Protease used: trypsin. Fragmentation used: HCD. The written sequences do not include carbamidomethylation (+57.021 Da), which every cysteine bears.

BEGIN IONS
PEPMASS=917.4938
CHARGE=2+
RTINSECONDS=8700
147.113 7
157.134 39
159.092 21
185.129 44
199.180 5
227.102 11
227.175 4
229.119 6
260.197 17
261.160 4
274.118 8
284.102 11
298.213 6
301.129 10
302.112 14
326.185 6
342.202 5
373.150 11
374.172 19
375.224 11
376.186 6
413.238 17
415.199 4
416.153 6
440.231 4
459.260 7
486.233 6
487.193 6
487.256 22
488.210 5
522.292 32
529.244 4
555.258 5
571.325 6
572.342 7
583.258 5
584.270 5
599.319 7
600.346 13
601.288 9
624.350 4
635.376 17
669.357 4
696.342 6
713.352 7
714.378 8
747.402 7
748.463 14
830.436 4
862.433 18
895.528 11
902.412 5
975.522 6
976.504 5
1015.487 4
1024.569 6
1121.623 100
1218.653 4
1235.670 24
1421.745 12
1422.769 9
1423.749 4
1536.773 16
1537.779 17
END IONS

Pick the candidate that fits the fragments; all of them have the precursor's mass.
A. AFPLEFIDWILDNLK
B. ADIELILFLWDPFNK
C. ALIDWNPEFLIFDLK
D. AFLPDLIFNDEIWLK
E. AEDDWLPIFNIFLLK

It's C: ALIDWNPEFLIFDLK. A count of matched b and y ions gives 2 for A, 2 for B, 16 for C, 2 for D and 2 for E.

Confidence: 0.99
Matched peaks:
1121.623,y9
185.129,b2
157.134,a2
522.292,y4
1235.670,y10
487.256,internal PEFL
159.092,immonium W
374.172,internal PEF
260.197,y2
413.238,b4
635.376,y5
1537.779,y12 13C
1536.773,y12
748.463,y6
302.112,internal DW
1421.745,y11
227.102,internal PE
895.528,y7
375.224,y3
301.129,internal WN
274.118,internal DW-CO
747.402,internal PEFLIF
147.113,y1
599.319,b5
376.186,internal IFD
229.119,internal ID
571.325,a5
696.342,b6-NH3
298.213,b3
1024.569,y8
342.202,internal LID
199.180,internal LI-CO
488.210,internal NPEF
529.244,internal IDWN
415.199,internal IDW
261.160,internal FL
227.175,internal LI